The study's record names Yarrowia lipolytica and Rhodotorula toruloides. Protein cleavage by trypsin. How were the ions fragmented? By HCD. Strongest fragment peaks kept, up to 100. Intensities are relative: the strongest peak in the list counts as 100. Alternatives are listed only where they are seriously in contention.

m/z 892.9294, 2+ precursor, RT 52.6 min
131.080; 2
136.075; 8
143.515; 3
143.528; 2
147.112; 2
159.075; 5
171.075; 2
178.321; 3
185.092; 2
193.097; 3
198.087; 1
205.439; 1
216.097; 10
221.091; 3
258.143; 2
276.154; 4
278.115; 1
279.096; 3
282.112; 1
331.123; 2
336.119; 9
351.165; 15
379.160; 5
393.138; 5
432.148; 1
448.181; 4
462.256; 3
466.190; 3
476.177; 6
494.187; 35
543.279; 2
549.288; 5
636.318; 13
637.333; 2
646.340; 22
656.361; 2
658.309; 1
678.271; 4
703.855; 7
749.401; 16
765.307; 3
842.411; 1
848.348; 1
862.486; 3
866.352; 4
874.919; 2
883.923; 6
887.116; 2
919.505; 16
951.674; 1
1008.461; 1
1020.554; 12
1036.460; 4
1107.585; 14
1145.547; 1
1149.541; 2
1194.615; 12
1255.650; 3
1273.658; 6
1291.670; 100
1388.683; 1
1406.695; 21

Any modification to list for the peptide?
No reportable modification.

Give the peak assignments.
| m/z | ion |
|---|---|
| 147.11 | y1 +K |
| 276.15 | y2 +E |
| 462.26 | y4 +SV |
| 549.29 | y5 +S |
| 636.32 | y6 +S |
| 749.40 | y7 +L |
| 862.49 | y8 +I |
| 919.51 | y9 +G |
| 1020.55 | y10 +T |
| 1107.59 | y11 +S |
| 1194.62 | y12 +S |
| 1291.67 | y13 +P |
| 646.34 | y13 2+ |
| 1406.70 | y14 +D |
| 703.86 | y14 2+ |
| 842.41 | y17 2+ +GGY |
| 159.08 | b2 +TG |
| 216.10 | b3 +G |
| 379.16 | b4 +Y |
| 494.19 | b5 +D |
| 678.27 | b7 +PS |
| 765.31 | b8 +S |
| 866.35 | b9 +T |
| 1036.46 | b11 +GI |
| 1149.54 | b12 +L |
| 258.14 | y2-H2O |
| 1273.66 | y13-H2O |
| 637.33 | y13-H2O 2+ |
| 1388.68 | y14-H2O |
| 198.09 | b3-H2O |
| 476.18 | b5-H2O |
| 848.35 | b9-H2O |
| 131.08 | a2 |
| 351.17 | a4 |
| 466.19 | a5 |
| 1008.46 | a11 |
| 883.92 | prec-H2O 2+ |
| 185.09 | internal-PS |
| 193.10 | internal-GY-CO |
| 221.09 | internal-GY |
| 279.10 | internal-YD |
| 336.12 | internal-GYD |
| 393.14 | internal-GGYD |
| 543.28 | internal-PSSTGI |
| 136.08 | imm Y |

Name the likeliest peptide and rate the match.
TGGYDPSSTGILSSSVEK [99%]

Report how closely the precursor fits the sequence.
The calculated m/z equals 892.9311; accordingly, the error equals -1.9 ppm.

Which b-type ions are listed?
b2, b3, b4, b5, b7, b8, b9, b11 and b12.

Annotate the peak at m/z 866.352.
The identity of the m/z 866.352 peak is b9: the first 9 residues (TGGYDPSST), charge 1+.

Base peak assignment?
It is y13 at m/z 1291.670: the last 13 residues (PSSTGILSSSVEK), charge 1+.